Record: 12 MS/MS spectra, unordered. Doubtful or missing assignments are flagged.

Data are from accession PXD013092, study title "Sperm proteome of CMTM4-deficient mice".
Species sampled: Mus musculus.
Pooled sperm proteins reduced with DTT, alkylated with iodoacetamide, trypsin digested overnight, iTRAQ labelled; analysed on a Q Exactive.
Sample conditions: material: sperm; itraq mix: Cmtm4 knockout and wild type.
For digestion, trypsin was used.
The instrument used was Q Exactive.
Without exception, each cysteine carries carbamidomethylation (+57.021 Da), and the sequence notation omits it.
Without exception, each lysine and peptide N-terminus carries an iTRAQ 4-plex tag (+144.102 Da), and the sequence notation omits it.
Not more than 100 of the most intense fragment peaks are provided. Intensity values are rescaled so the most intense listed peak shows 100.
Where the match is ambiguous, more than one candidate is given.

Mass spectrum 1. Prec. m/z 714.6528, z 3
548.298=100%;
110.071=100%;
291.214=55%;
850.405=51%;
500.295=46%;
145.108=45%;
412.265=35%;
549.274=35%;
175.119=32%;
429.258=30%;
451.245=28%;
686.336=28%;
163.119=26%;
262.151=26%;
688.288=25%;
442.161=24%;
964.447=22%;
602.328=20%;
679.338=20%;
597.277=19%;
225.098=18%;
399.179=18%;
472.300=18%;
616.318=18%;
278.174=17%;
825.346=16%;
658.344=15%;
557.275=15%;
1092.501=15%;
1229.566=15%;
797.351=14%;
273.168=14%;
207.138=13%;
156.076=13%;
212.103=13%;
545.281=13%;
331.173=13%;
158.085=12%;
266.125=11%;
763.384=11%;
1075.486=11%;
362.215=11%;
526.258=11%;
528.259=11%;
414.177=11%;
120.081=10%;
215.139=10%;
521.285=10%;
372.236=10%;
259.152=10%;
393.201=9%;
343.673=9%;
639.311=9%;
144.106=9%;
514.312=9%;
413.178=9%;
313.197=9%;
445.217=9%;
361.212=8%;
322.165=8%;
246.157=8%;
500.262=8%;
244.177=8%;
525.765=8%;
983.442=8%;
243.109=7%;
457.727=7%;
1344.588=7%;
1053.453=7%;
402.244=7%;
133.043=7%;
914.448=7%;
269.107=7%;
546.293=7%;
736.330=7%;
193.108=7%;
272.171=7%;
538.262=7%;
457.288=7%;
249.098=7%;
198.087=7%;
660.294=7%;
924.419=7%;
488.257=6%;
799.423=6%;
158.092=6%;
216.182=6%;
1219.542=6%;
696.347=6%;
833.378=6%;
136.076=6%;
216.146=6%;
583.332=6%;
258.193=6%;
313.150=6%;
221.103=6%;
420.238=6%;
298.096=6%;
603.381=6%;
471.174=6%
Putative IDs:
* YGYCHVEN[Deamidated]GTHMPCK: 0.80
* YGYCHVENGTHMPCK isolated at M+1: 0.05
Matched peaks, assuming the first:
mz,ion
110.071,imm(H)
133.043,imm(C(cam))
136.076,imm(Y)
145.108,tag ion
291.214,y1
413.178,b5^2
451.245,y2
500.262,a3
528.259,b3
548.298,y3
660.294,a4
679.338,y4
688.288,b4
797.351,a5
825.346,b5
924.419,b6
1053.453,b7

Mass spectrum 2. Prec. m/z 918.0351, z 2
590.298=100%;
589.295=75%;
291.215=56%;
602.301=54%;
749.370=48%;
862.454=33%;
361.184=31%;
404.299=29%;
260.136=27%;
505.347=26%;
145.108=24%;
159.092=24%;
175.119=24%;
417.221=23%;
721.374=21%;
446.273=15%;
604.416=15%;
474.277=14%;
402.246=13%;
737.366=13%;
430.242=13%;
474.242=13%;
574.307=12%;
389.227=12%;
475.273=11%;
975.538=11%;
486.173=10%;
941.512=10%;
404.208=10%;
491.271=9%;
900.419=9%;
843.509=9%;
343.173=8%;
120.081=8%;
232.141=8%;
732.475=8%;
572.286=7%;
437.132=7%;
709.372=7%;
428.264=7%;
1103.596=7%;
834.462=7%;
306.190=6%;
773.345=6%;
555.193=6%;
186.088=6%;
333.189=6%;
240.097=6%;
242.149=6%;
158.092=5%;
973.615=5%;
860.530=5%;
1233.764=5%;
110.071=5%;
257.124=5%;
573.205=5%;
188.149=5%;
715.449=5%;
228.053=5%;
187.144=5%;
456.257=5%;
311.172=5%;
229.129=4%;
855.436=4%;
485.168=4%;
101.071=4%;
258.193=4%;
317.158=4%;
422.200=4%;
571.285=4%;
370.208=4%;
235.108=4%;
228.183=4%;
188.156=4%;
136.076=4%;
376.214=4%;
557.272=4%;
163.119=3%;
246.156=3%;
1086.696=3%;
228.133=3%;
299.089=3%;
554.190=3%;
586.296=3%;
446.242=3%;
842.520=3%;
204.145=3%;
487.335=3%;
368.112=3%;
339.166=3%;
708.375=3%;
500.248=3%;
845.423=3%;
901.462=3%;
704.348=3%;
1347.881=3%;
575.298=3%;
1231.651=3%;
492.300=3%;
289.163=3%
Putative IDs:
* SGQGQFLIQQVTLK: 0.99
Mods: only the fixed ones
Elemental formula: C77[13C]6H139N21[15N]2O23
Share of listed intensity explained: 43%
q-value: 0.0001
Matched peaks:
mz,ion
101.071,imm(Q)
120.081,imm(F)
145.108,tag ion
204.145,a1
232.141,b1
289.163,b2
291.215,y1
370.208,IQQ internal
389.227,a3
404.299,y2
417.221,b3
446.242,GQFL internal
474.242,b4
487.335,y3-H2O
505.347,y3
574.307,a5
602.301,b5
604.416,y4
715.449,y5-NH3
721.374,a6
732.475,y5
749.370,b6
834.462,a7
842.520,y6-H2O
843.509,y6-NH3
845.423,b7-NH3
860.530,y6
862.454,b7
973.615,y7
975.538,b8
1086.696,y8
1103.596,b9
1231.651,b10
1233.764,y9

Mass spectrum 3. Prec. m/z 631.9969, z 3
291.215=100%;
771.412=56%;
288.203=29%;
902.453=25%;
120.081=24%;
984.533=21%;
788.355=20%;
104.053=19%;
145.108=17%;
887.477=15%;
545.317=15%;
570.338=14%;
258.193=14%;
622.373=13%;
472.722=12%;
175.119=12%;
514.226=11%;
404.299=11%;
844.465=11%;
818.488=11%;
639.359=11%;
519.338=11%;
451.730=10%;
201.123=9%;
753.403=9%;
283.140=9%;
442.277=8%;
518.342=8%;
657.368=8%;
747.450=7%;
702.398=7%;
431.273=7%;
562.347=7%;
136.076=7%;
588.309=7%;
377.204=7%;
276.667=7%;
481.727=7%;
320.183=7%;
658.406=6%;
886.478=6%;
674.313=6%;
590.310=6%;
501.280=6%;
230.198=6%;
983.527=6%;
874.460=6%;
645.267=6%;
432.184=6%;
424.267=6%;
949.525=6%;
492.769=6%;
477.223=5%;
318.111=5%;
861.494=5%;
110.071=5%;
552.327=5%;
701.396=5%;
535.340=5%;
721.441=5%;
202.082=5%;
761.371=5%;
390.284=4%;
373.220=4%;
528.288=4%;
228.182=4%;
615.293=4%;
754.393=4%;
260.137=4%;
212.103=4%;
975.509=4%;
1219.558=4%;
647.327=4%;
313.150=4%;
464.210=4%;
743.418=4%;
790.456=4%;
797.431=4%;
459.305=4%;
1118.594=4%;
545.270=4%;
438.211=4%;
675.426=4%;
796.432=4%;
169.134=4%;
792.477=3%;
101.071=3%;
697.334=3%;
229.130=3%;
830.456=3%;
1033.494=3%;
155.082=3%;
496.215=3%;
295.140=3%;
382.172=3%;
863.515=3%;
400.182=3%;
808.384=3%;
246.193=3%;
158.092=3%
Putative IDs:
* LPSQSNMMADINR[Deamidated]K: 0.90
Mods: citrullination on R13
Elemental formula: C73[13C]6H136N22[15N]2O25S2
Share of listed intensity explained: 49%
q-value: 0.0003
Matched peaks:
mz,ion
101.071,imm(Q)
104.053,imm(M)
145.108,tag ion
202.082,SN internal
230.198,a1
258.193,b1
291.215,y1
295.140,PSQ-H2O internal
313.150,PSQ internal
318.111,MAD internal
400.182,PSQS internal
424.267,b3-H2O
431.273,y2-NH3
442.277,b3
514.226,PSQSN internal
545.317,y3-NH3
552.327,b4-H2O
562.347,y3
570.338,b4
639.359,b5-H2O
645.267,PSQSNM internal
657.368,b5
658.406,y4-NH3
675.426,y4
743.418,a6
753.403,b6-H2O
754.393,b6-NH3
761.371,y12-H2O^2
771.412,b6
790.456,y5
844.465,y6-NH3
861.494,y6
874.460,a7
902.453,b7
975.509,y7-NH3
1033.494,b8
1219.558,b10

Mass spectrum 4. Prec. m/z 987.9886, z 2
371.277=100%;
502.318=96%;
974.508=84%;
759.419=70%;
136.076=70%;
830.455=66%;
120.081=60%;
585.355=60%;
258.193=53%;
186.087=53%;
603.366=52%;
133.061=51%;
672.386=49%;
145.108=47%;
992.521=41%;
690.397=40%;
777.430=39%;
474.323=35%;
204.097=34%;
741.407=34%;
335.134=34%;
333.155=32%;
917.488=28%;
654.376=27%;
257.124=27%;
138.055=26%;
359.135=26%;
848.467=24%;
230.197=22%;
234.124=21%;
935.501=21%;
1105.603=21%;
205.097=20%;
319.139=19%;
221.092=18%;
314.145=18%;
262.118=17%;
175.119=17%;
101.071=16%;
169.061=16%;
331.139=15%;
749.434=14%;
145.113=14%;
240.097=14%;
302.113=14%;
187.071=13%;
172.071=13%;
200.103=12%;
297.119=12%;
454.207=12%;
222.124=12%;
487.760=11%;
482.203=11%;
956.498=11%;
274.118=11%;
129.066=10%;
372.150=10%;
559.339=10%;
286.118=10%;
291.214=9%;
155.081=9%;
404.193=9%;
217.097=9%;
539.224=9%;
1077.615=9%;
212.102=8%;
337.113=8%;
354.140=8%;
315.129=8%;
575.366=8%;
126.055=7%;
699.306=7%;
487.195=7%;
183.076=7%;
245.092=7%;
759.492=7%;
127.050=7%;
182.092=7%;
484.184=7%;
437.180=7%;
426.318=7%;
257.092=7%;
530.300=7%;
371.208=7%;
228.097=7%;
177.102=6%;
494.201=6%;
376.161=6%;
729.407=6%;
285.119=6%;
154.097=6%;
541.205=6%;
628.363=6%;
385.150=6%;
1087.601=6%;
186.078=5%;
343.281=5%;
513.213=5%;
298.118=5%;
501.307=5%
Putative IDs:
* ILMTSSASGIYGNFGQAN: 0.99
Mods: only the fixed ones
Elemental formula: C83[13C]3H135N22[15N]O28S
Share of listed intensity explained: 74%
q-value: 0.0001
Matched peaks:
mz,ion
101.071,imm(Q)
120.081,imm(F)
133.061,y1
136.076,imm(Y)
145.108,tag ion
172.071,GN internal
177.102,FG-CO internal
186.087,y2-H2O
187.071,y2-NH3
200.103,QA internal
204.097,y2
205.097,FG internal
221.092,YG internal
230.197,a1
234.124,NF-CO internal
257.124,GQA internal
258.193,b1
262.118,NF internal
314.145,y3-H2O
315.129,y3-NH3
319.139,GNF internal
333.155,FGQ internal
335.134,YGN internal
343.281,a2
371.277,b2
372.150,y4-NH3
376.161,GNFG internal
404.193,FGQA internal
474.323,a3
482.203,YGNF internal
502.318,b3
585.355,b4-H2O
603.366,b4
672.386,b5-H2O
690.397,b5
749.434,a6
759.419,b6-H2O
777.430,b6
830.455,b7-H2O
848.467,b7
917.488,b8-H2O
935.501,b8
974.508,b9-H2O
992.521,b9
1077.615,a10
1087.601,b10-H2O
1105.603,b10

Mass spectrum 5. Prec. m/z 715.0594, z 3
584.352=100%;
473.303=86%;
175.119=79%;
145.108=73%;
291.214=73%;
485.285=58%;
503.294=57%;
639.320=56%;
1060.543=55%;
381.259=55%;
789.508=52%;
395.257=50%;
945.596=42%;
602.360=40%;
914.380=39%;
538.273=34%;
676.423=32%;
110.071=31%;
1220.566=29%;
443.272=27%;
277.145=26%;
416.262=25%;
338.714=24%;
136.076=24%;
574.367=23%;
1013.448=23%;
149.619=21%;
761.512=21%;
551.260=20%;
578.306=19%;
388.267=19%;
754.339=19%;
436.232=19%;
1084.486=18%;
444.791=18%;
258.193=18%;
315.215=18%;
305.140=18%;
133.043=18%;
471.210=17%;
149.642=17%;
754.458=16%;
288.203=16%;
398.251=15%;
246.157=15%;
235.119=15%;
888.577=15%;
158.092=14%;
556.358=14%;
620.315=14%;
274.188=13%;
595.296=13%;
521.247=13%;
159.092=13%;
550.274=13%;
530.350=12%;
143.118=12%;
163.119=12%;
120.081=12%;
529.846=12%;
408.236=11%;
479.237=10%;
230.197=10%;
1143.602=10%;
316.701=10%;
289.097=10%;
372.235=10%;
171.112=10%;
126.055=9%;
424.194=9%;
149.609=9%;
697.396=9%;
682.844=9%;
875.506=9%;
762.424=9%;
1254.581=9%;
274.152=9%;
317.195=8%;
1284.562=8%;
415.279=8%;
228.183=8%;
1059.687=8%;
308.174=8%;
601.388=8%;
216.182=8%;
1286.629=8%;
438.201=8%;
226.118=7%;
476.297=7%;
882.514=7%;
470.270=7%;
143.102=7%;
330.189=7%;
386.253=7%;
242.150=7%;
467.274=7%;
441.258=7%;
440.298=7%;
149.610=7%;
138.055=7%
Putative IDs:
* KTTGLVGLAVCDTPHER isolated at M+1: 0.98
Mods: only the fixed ones
Elemental formula: C86[13C]6H156N26[15N]2O28S
Share of listed intensity explained: 39%
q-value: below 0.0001
Matched peaks:
mz,ion
110.071,imm(H)
133.043,imm(C(cam))
145.108,tag ion
158.092,y1-NH3
175.119,y1
242.150,GLA internal
338.714,b4^2
386.253,b5-H2O^2
395.257,b5^2
424.194,y3-NH3
444.791,b6^2
473.303,b7^2
521.247,y4-NH3
529.846,b8^2
530.350,b8^2 13C
538.273,y4
556.358,b9-H2O^2
601.388,b3-H2O
639.320,y5
676.423,b4
761.512,a5
789.508,b5
888.577,b6
914.380,y7
945.596,b7
1013.448,y8
1084.486,y9
1254.581,y11

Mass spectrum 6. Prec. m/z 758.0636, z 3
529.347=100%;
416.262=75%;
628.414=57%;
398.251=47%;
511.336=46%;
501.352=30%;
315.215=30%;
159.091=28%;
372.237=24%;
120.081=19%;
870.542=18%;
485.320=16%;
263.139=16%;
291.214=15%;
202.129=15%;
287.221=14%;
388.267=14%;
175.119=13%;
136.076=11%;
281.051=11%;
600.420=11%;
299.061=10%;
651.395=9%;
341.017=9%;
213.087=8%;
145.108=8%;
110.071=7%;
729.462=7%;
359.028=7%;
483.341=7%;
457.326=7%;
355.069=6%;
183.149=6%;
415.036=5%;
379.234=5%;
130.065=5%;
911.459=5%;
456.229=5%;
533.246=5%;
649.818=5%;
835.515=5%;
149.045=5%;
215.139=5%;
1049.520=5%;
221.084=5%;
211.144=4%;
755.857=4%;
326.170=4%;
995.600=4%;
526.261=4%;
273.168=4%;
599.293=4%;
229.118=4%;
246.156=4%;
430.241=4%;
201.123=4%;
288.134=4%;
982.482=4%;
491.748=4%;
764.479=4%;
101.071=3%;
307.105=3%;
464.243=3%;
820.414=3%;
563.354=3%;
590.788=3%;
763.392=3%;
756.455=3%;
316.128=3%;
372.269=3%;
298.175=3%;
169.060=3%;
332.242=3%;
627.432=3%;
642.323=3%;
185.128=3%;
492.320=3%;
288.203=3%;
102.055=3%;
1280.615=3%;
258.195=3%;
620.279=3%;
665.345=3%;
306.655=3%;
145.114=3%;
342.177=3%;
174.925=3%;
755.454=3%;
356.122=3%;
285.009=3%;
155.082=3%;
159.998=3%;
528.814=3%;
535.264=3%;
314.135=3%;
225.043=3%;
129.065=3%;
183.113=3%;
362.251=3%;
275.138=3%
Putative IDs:
* GIHCAIDASQTPDIVFASIL: 0.80
Matched peaks:
mz,ion
101.071,imm(Q)
110.071,imm(H)
120.081,imm(F)
145.108,tag ion
202.129,b1
287.221,a2
306.655,b4^2
315.215,b2
342.177,b5^2
456.229,b7^2
491.748,b8^2
526.261,b9-H2O^2
535.264,b9^2
599.293,b10^2
649.818,b11^2
755.857,b13^2
911.459,b7
982.482,b8
1280.615,b11-H2O

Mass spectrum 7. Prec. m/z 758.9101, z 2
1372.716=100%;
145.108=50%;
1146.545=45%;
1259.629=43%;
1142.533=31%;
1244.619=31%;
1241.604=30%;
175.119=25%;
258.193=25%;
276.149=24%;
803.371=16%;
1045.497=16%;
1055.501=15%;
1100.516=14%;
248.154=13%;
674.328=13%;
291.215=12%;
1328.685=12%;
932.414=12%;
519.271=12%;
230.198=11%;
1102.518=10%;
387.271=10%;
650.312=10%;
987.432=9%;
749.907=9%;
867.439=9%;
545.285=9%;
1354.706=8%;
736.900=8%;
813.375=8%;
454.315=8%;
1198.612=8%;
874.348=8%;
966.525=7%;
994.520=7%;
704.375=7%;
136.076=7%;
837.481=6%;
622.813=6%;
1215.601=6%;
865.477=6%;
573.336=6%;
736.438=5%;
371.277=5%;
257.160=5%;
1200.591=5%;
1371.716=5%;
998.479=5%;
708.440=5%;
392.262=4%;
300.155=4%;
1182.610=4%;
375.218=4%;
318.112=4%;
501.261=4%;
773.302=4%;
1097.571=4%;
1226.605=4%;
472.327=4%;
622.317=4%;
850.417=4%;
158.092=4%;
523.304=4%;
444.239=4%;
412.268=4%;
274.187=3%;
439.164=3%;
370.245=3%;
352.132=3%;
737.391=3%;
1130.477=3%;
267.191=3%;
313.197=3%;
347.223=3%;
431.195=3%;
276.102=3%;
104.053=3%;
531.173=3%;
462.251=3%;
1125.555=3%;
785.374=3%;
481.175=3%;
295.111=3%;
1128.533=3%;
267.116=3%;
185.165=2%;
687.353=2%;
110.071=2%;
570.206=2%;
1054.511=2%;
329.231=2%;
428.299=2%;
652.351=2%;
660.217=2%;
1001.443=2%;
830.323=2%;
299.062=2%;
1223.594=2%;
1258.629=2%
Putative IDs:
* LITLEEEMTK, carrying a sodium ion in place of a proton (+21.982 Da) at an undetermined site: 0.90
Matched peaks:
mz,ion
104.053,imm(M)
145.108,tag ion
230.198,a1
258.193,b1
274.187,y1-NH3
291.215,y1
371.277,b2
392.262,y2
454.315,b3-H2O
472.327,b3
523.304,y3
652.351,y4
749.907,parent-H2O^2
803.371,y5
837.481,a6
865.477,b6
932.414,y6
966.525,a7
994.520,b7
1045.497,y7
1097.571,a8
1125.555,b8
1128.533,y8-H2O
1146.545,y8
1198.612,a9
1226.605,b9
1259.629,y9

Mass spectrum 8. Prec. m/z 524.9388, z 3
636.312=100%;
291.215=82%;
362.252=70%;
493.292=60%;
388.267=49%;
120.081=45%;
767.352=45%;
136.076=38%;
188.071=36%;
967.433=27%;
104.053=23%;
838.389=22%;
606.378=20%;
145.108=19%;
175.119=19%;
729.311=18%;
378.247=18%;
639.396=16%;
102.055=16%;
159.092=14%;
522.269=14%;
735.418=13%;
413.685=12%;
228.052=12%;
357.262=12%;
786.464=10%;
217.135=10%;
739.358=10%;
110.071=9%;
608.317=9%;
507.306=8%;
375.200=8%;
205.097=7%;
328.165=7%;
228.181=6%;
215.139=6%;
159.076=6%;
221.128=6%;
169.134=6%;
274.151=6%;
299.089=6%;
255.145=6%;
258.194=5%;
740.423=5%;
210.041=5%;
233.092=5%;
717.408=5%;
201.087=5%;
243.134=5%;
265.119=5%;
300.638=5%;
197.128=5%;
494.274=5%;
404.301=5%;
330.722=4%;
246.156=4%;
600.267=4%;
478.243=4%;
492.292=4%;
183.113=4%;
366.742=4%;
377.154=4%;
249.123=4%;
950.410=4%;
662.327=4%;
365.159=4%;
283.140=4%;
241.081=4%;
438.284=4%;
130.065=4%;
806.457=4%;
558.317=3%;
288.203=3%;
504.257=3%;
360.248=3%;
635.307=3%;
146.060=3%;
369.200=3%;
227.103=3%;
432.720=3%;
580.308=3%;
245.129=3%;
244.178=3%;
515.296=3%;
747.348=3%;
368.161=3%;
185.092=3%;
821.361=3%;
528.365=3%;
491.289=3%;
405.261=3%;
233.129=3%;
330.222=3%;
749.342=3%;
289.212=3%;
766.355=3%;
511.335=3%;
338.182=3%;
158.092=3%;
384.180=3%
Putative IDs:
* ETFNMAEIMAK: 0.99
Mods: only the fixed ones
Elemental formula: C63[13C]6H113N15[15N]2O20S2
Share of listed intensity explained: 57%
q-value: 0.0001
Matched peaks:
mz,ion
102.055,imm(E)
104.053,imm(M)
120.081,imm(F)
145.108,tag ion
201.087,AE internal
215.139,EI-CO internal
221.128,TF-CO internal
243.134,EI internal
246.156,a1
249.123,TF internal
274.151,b1
291.215,y1
362.252,y2
375.200,b2
493.292,y3
494.274,a3
504.257,b3-H2O
522.269,b3
606.378,y4
608.317,a4
636.312,b4
717.408,y5-H2O
735.418,y5
739.358,a5
749.342,b5-H2O
767.352,b5
806.457,y6
821.361,b6-NH3
838.389,b6
950.410,b7-NH3
967.433,b7

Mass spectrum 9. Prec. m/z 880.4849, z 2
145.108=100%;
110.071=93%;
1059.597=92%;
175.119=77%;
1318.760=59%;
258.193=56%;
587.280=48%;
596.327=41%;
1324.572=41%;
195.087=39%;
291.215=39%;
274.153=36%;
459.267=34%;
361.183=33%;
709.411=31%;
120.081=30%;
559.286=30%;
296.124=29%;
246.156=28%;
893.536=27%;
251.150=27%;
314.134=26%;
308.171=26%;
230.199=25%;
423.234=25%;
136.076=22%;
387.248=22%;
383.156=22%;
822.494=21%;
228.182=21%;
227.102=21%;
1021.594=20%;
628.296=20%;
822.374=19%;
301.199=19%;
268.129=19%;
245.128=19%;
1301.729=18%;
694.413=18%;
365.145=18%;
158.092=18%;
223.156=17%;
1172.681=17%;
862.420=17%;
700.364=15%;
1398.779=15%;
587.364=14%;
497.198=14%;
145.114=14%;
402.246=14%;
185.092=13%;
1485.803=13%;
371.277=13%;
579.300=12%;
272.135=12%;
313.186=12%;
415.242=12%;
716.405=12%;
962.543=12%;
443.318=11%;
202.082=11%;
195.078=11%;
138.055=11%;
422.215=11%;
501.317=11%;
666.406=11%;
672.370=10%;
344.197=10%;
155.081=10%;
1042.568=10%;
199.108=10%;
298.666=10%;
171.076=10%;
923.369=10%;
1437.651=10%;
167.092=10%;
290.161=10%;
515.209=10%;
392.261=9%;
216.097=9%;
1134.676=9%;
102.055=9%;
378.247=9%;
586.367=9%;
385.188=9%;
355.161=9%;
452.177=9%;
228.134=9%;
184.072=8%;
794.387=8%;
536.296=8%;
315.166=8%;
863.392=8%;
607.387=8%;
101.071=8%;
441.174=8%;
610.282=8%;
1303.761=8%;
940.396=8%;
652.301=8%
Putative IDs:
* ESPELPFVSQVQVR isolated at M+1: 0.99
Mods: only the fixed ones
Elemental formula: C76[13C]3H127N20[15N]O24
Share of listed intensity explained: 36%
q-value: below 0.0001
Matched peaks:
mz,ion
101.071,imm(Q)
102.055,imm(E)
120.081,imm(F)
145.108,tag ion
158.092,y1-NH3
175.119,y1
246.156,a1
274.153,b1
296.124,SPE-H2O internal
314.134,SPE internal
315.166,VSQ internal
344.197,PFV internal
361.183,b2
402.246,y3
501.317,y4
559.286,a4
587.280,b4
672.370,a5
700.364,b5
716.405,y6
962.543,y8
1042.568,y9-NH3
1059.597,y9
1172.681,y10
1301.729,y11
1398.779,y12
1485.803,y13

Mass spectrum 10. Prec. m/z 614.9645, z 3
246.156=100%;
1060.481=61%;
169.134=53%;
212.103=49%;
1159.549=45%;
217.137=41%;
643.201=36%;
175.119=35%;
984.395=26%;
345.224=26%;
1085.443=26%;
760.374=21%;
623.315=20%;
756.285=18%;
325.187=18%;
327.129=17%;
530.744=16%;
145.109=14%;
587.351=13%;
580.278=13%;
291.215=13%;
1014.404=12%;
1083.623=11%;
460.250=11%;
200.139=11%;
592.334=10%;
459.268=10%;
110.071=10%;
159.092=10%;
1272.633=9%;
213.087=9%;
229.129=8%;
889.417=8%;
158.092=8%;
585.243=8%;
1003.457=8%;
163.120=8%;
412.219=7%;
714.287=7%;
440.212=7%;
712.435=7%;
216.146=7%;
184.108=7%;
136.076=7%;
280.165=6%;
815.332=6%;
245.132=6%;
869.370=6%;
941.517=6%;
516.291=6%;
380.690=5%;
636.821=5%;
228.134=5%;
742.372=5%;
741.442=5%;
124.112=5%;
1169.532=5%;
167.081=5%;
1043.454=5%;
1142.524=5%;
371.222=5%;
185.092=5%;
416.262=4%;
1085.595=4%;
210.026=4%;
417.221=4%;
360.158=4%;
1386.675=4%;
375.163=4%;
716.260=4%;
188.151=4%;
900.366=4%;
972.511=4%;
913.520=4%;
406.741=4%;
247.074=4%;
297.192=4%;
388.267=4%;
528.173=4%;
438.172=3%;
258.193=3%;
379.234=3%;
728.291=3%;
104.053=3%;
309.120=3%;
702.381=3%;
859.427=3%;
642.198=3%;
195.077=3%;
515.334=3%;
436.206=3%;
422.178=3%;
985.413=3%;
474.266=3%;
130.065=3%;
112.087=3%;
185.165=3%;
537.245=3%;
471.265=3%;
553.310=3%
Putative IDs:
* RLPTEAEWEYSCR isolated at M+2: 0.70
Matched peaks:
mz,ion
112.087,imm(R-NH3)
136.076,imm(Y)
145.109,tag ion
158.092,y1-NH3
159.092,imm(W)
175.119,y1
371.222,b5^2
406.741,b6^2
422.178,y3
471.265,b7^2
585.243,y4
714.287,y5
741.442,b5
900.366,y6
913.520,a7
941.517,b7

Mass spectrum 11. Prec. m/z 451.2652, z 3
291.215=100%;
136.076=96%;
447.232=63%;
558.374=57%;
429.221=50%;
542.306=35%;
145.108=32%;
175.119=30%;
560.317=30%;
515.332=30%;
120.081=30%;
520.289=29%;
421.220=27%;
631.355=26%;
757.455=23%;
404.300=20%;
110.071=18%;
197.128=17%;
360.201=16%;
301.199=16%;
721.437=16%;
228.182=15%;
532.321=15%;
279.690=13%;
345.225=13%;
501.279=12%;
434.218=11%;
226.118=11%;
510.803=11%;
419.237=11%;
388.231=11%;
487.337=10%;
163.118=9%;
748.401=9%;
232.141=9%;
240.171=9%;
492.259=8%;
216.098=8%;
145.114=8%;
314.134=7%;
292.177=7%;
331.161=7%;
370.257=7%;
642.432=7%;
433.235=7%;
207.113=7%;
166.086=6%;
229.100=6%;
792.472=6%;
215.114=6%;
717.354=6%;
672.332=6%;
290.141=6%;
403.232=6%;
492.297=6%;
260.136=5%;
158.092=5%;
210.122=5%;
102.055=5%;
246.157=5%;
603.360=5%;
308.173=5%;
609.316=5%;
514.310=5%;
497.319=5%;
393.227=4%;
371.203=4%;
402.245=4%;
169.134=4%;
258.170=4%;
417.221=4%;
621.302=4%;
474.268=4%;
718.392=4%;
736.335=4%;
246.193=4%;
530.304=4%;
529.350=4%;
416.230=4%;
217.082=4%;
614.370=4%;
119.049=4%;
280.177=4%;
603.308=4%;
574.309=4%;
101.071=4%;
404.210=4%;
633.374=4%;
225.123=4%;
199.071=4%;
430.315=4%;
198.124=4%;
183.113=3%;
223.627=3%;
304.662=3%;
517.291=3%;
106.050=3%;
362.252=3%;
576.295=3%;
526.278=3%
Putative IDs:
* SQSLAYAT[Dehydrated]LK: 0.90
Mods: dehydration on T8
Elemental formula: C56[13C]6H102N14[15N]2O17
Share of listed intensity explained: 53%
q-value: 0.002
Matched peaks:
mz,ion
101.071,imm(Q)
136.076,imm(Y)
145.108,tag ion
169.134,T[Dehydrated]L-CO internal
197.128,T[Dehydrated]L internal
216.098,QS internal
232.141,b1
279.690,y4^2
291.215,y1
360.201,b2
388.231,y6-NH3^2
404.300,y2
419.237,a3
429.221,b3-H2O
447.232,b3
487.337,y3
532.321,a4
542.306,b4-H2O
558.374,y4
560.317,b4
603.360,a5
631.355,b5
721.437,y5
792.472,y6

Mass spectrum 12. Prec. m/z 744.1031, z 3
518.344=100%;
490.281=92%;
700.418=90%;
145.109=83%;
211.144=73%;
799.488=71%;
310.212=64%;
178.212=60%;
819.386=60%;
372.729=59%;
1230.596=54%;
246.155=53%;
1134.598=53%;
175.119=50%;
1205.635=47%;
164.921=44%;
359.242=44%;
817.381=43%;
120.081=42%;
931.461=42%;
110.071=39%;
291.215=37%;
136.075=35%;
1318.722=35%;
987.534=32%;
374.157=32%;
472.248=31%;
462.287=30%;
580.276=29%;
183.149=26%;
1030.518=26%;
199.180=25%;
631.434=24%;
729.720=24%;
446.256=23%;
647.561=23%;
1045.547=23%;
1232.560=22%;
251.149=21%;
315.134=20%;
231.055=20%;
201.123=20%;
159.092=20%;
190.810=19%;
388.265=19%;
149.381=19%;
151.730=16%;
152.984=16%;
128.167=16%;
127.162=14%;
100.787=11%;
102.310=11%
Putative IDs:
* ITMPLVLLAFQDKPEAR: 0.99
Mods: only the fixed ones
Elemental formula: C97[13C]6H172N24[15N]2O26S
Share of listed intensity explained: 44%
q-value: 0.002
Matched peaks:
mz,ion
120.081,imm(F)
145.109,tag ion
175.119,y1
246.155,y2
310.212,PLV internal
359.242,b2
372.729,y5^2
462.287,a3
472.248,y4
490.281,b3
700.418,b5
799.488,b6
987.534,y7
1134.598,y8
1205.635,y9
1318.722,y10